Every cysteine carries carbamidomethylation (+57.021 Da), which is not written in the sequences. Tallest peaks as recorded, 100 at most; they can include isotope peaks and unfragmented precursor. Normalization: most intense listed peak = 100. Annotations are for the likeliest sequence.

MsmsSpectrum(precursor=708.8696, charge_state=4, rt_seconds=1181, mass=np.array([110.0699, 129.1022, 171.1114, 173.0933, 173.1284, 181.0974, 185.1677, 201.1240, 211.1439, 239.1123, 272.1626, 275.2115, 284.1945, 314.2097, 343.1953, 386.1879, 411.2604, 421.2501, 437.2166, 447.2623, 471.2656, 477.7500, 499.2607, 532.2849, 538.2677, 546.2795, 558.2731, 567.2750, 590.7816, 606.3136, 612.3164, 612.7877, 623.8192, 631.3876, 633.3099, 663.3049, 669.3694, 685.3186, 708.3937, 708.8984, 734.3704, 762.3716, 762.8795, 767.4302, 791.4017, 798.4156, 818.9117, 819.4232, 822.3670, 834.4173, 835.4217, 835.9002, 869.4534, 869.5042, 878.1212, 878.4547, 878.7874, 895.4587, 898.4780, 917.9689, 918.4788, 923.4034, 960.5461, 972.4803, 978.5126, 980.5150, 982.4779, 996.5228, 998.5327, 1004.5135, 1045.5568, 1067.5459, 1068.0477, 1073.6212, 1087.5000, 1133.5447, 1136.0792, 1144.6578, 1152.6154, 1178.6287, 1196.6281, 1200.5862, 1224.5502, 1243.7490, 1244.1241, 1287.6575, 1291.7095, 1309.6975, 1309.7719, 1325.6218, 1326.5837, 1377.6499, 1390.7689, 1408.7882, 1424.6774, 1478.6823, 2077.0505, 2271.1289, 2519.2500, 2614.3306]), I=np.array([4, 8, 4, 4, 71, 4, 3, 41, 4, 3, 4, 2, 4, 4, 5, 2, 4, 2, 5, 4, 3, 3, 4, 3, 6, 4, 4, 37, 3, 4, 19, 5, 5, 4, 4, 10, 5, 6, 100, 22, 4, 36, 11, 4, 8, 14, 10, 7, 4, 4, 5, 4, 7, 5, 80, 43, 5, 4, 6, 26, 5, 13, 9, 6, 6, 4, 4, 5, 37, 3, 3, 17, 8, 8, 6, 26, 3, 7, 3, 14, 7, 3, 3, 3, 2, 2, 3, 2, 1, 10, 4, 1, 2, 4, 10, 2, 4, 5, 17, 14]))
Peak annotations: 447.26 = y4; 633.31 = y6; 734.37 = y7; 835.42 = y8; 972.48 = y9; 1087.50 = y10; 1224.55 = y11; 612.79 = y11(2+); 1325.62 = y12; 663.30 = y12(2+); 1424.68 = y13; 762.37 = y14(2+); 818.91 = y15(2+); 546.28 = y15(3+); 869.45 = y16(2+); 917.97 = y17(2+); 612.32 = y17(3+); 982.48 = y18(2+); 2077.05 = y19; 1067.55 = y20(2+); 2271.13 = y21; 1136.08 = y21(2+); 791.40 = y22(3+); 2519.25 = y23; 878.12 = y24(3+); 201.12 = b2; 314.21 = b3; 869.50 = b8; 998.53 = b9; 1196.63 = b11; 1309.70 = b12; 1408.79 = b13; 129.10 = y1-H2O; 2614.33 = y24-H2O; 980.52 = b9-H2O; 1178.63 = b11-H2O; 1291.71 = b12-H2O; 1390.77 = b13-H2O; 173.13 = a2; 171.11 = int(GL); 239.11 = int(TH); 411.26 = int(PTIV); 437.22 = int(HGLE); 110.07 = H immonium; 762.88 = y14(2+) 13C; 878.45 = y24(3+) 13C; 878.79 = y24(3+) 13C2; 918.48 = y17(2+) 13C; 1068.05 = y20(2+) 13C
Leading candidate: TVIFTHGLEPTIVVTHDHTTGENSVK, near certain, 99%
Modifications: none | Formula: C125H198N34O41 | Theoretical neutral mass: 2831.4454 Da | Precursor mass error: +1.4 ppm | Matched intensity: 61% | Bond coverage: 20 of 25 | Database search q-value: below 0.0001 | Neutral mass: 2831.449 Da | Order not fixed by the main ion series: T1-V2, G21-E22, N23-K26

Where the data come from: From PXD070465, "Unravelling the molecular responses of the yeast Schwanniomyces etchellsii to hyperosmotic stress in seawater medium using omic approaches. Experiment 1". Conditions of this sample: organism: Schwanniomyces etchellsii; strain: CECT 11406; material: yeast cells. For digestion, trypsin was used. For these measurements the instrument was TripleTOF 6600+.